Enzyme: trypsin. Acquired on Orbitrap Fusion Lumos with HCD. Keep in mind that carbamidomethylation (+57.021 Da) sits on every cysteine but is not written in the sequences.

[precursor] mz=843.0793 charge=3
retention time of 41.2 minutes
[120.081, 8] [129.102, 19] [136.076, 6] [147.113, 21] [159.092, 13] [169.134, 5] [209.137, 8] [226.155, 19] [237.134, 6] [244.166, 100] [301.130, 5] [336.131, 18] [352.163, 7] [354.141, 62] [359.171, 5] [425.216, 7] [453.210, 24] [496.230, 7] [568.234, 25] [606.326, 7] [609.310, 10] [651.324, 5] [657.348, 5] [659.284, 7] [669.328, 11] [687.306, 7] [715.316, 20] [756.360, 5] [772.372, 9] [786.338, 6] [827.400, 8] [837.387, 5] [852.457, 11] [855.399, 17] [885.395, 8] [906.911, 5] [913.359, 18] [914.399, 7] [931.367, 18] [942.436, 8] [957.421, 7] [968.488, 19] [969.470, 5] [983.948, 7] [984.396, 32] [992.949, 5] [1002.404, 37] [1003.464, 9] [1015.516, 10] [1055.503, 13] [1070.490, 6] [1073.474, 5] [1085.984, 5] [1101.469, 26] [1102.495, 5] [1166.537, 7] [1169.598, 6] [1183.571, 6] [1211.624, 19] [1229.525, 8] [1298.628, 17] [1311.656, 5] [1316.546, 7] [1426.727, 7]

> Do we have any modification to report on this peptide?
The answer is no.

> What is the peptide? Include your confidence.
- SEHVDFESAVQSPVYHTAWIPK (99%)

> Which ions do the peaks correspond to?
120.081 (imm(F)), 129.102 (y1-H2O), 136.076 (imm(Y)), 147.113 (y1), 159.092 (imm(W)), 209.137 (HV-CO internal), 237.134 (HV internal), 244.166 (y2), 336.131 (b3-H2O), 354.141 (b3), 453.210 (b4), 568.234 (b5), 606.326 (y10^2+), 669.328 (PVYHTA internal), 687.306 (a6), 715.316 (b6), 837.387 (precursor-NH3^3+), 852.457 (y7), 906.911 (b16^2+), 913.359 (b8-H2O), 931.367 (b8), 957.421 (b17^2+), 983.948 (b18-H2O^2+), 984.396 (b9-H2O), 992.949 (b18^2+), 1002.404 (b9), 1015.516 (y8), 1073.474 (a10), 1085.984 (b19^2+), 1101.469 (b10), 1211.624 (y10), 1229.525 (b11), 1316.546 (b12), 1426.727 (y12)

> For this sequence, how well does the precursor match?
That is an error of -0.7 ppm, since the calculated m/z is 843.0799.

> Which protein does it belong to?
24-hydroxycholesterol 7-alpha-hydroxylase (Cyp39a1, Q9JKJ9), residues 91 to 112.